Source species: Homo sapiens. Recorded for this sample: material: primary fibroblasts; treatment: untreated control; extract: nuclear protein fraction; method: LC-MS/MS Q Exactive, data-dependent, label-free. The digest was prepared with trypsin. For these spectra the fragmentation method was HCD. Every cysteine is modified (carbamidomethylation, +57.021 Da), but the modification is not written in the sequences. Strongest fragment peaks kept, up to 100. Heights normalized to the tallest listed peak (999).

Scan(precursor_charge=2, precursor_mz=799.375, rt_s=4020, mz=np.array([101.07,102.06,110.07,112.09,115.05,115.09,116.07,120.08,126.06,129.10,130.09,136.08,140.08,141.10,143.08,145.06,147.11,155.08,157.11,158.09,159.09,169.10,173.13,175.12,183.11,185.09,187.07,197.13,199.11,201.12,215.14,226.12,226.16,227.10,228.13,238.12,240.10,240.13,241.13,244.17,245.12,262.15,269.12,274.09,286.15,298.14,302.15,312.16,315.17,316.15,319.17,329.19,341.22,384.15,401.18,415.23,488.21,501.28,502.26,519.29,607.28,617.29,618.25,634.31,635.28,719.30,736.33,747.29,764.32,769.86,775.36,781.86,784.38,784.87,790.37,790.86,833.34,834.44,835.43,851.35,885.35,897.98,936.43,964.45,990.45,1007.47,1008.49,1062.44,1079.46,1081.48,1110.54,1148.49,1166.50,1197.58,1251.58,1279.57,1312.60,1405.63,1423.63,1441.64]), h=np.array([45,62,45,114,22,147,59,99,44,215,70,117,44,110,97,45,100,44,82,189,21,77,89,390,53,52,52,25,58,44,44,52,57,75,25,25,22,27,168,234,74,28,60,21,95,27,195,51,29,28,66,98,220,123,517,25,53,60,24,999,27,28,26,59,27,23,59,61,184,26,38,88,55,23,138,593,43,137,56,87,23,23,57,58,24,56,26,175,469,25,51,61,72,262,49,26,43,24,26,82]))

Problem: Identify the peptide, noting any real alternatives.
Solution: REDSFESLDSLGSR
Assignment confidence: very strong, 99%

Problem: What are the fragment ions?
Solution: 519.29 -> y5; 790.86 -> p-NH3++; 401.18 -> b3; 1079.46 -> b9; 175.12 -> y1; 1197.58 -> y11; 302.15 -> y3-NH3; 158.09 -> y1-NH3; 764.32 -> b6; 1062.44 -> b9-NH3; 790.37 -> p-H2O++; 834.44 -> y8; 384.15 -> b3-NH3; 112.09 -> imm. R-NH3; 120.08 -> imm. F; 286.15 -> b2; 173.13 -> int SL-CO; 851.35 -> b7; 157.11 -> y1-H2O; 1441.64 -> y13; 245.12 -> y2-NH3; 1166.50 -> b10; 319.17 -> y3; 102.06 -> imm. E; 747.29 -> b6-NH3; 1148.49 -> b10-H2O; 269.12 -> b2-NH3; 501.28 -> y5-H2O; 634.31 -> y6; 736.33 -> a6; 964.45 -> b8; 488.21 -> b4; 183.11 -> int SL-H2O; 1110.54 -> y10; 145.06 -> int GS; 201.12 -> int SL; 1312.60 -> y12; 833.34 -> b7-H2O; 617.29 -> y6-NH3; 316.15 -> int SLD; 262.15 -> y2; 635.28 -> b5; 298.14 -> int SLD-H2O; 607.28 -> a5; 1279.57 -> b11; 618.25 -> b5-NH3; 1423.63 -> b13; 415.23 -> y4-NH3; 502.26 -> y5-NH3; 1405.63 -> b13-H2O